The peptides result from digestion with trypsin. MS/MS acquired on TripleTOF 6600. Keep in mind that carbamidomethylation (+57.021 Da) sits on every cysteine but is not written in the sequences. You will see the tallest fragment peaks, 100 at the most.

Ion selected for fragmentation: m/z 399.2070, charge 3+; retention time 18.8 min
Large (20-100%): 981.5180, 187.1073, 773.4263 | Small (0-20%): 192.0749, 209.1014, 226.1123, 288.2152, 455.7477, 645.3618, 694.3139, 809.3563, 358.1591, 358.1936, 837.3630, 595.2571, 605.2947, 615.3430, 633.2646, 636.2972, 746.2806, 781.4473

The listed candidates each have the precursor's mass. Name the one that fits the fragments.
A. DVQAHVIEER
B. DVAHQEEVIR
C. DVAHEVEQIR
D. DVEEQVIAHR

Result: B, DVAHQEEVIR. How many b and y ions match? 2 for A, 5 for B, 3 for C and 1 for D.

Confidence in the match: 99%
Annotated peaks: 187.1073 [a2]; 455.7477 [y7²⁺]; 645.3618 [y5]; 773.4263 [y6]; 809.3563 [b7]; 981.5180 [y8]